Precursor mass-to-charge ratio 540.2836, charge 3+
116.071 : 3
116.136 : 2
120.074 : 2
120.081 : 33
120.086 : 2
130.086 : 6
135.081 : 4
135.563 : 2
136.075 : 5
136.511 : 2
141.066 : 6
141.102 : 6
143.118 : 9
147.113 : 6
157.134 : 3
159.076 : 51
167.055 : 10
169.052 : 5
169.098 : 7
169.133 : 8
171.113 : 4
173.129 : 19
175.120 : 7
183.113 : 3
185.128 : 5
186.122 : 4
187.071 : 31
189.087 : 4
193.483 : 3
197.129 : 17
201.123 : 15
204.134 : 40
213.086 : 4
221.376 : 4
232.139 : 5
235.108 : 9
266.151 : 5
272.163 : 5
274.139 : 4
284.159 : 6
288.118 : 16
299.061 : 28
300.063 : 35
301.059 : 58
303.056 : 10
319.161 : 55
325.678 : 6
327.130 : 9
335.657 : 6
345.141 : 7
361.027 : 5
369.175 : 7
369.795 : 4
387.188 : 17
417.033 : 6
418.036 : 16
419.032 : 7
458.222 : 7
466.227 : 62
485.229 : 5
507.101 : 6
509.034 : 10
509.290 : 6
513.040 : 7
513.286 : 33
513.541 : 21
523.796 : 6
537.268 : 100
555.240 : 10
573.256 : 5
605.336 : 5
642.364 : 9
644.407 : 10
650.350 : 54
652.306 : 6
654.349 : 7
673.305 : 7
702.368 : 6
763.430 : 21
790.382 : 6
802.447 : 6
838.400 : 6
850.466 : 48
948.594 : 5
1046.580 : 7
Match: DATGIDPVSLIAFD[Carbamidomethyl]K
ID confidence: possible, 55%
Lower-ranked matches: DATGIDPVSLIAFDK[Carbamidomethyl], unlikely, 20%; something else, unlikely, 25%
Peaks accounted for (top candidate): 120.081 is imm. F, 130.086 is y(1)-17, 143.118 is internal-GI-28, 147.113 is y(1), 157.134 is internal-IA-28, 159.076 is a(2), 169.133 is internal-PV-28, 171.113 is internal-GI, 173.129 is internal-SL-28, 183.113 is internal-SL-18, 185.128 is internal-IA, 187.071 is b(2), 197.129 is internal-PV, 201.123 is internal-SL, 213.086 is internal-DP, 266.151 is internal-PVS-18, 272.163 is internal-TGI, 284.159 is internal-PVS, 288.118 is b(3), 319.161 is y(2), 325.678 is y(5)^2, 327.130 is b(4)-18, 345.141 is b(4), 387.188 is internal-TGID, 458.222 is b(5), 466.227 is y(3), 523.796 is y(9)^2, 537.268 is y(4), 555.240 is b(6)-18, 573.256 is b(6), 650.350 is y(5), 763.430 is y(6), 838.400 is b(9)-18, 850.466 is y(7), 1046.580 is y(9)

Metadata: The sample: method: data-dependent acquisition. The digesting enzyme was trypsin. The spectra were recorded with HCD fragmentation.